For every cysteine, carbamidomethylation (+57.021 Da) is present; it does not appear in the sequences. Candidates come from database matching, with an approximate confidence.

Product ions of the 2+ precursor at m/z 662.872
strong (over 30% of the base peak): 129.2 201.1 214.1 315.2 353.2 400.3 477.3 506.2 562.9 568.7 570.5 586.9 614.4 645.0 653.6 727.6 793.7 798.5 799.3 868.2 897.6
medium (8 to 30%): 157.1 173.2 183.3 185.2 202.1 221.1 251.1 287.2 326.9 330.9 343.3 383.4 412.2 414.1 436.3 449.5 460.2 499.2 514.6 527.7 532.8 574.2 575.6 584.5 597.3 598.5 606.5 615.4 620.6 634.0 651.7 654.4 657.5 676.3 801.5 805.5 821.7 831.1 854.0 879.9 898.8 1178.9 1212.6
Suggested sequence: LSGGIVAIHSGWK
Match confidence: 99%
Mods: none
Formula: C61H97N17O16
Explained intensity: 45%
Cleavages seen: 8 of 12
Species: Methylorubrum extorquens
Order not shown by the fragments: S10-K13
Matched peaks: {"y4": 477.3, "y5": 614.4, "y6": 727.6, "y7": 798.5, "y8": 897.6, "y8^2": 449.5, "y9^2": 506.2, "y11^2": 562.9, "y12^2": 606.5, "b2": 201.1, "b4": 315.2, "b7": 598.5, "y1-H2O": 129.2, "y4-NH3": 460.2, "b2-H2O": 183.3, "a2": 173.2, "a4": 287.2, "precursor-H2O^2": 653.6, "y7 13C": 799.3, "y8 13C": 898.8}

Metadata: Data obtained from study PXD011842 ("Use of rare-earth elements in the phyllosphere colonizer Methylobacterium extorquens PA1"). Organism(s): Methylorubrum extorquens PA1. Sample conditions: strain: PA1; material: bacterial cells; setting: in planta (Arabidopsis thaliana phyllosphere). For digestion, trypsin was used. These are HCD spectra acquired on Orbitrap Fusion. Low-resolution MS/MS; allow 0.5 m/z on fragment masses.